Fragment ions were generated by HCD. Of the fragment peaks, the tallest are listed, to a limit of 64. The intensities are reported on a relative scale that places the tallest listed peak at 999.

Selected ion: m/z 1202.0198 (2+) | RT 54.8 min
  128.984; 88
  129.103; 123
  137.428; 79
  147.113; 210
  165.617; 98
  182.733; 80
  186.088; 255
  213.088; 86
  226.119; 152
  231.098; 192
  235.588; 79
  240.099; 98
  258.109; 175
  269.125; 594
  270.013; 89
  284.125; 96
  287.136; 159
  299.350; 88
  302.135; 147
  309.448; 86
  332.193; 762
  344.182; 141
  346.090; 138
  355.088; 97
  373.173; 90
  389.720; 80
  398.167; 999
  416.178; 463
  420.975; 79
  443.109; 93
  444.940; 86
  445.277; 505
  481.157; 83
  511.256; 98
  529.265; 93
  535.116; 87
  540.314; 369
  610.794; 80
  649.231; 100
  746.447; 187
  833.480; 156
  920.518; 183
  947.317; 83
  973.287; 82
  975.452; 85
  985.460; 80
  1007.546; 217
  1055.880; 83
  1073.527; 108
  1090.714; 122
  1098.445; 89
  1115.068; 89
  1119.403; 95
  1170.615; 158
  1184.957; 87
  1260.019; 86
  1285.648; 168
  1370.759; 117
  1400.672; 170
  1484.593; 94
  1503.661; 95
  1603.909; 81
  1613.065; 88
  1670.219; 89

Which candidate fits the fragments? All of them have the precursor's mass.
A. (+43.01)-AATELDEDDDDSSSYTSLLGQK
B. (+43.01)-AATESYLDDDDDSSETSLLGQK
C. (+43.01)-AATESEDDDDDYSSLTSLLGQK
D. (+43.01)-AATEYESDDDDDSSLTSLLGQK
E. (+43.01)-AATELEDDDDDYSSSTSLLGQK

E, (+43.01)-AATELEDDDDDYSSSTSLLGQK. Ion types: b and y; matched: 11 for A, 7 for B, 7 for C, 7 for D and 14 for E.

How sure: 0.99
Annotation: 147.113 (y(1)) | 332.193 (y(3)) | 445.277 (y(4)) | 746.447 (y(7)) | 833.480 (y(8)) | 920.518 (y(9)) | 1007.546 (y(10)) | 1170.615 (y(11)) | 1285.648 (y(12)) | 1400.672 (y(13)) | 186.088 (b(2)) | 287.136 (b(3)) | 416.178 (b(4)) | 529.265 (b(5)) | 129.103 (y(1)-H2O) | 269.125 (b(3)-H2O) | 398.167 (b(4)-H2O) | 511.256 (b(5)-H2O) | 213.088 (int(TE-H2O)) | 231.098 (int(TE)) | 284.125 (int(ATE-H2O)) | 302.135 (int(ATE)) | 344.182 (int(TEL)) | 346.090 (int(DDD)) | 481.157 (int(DDYS))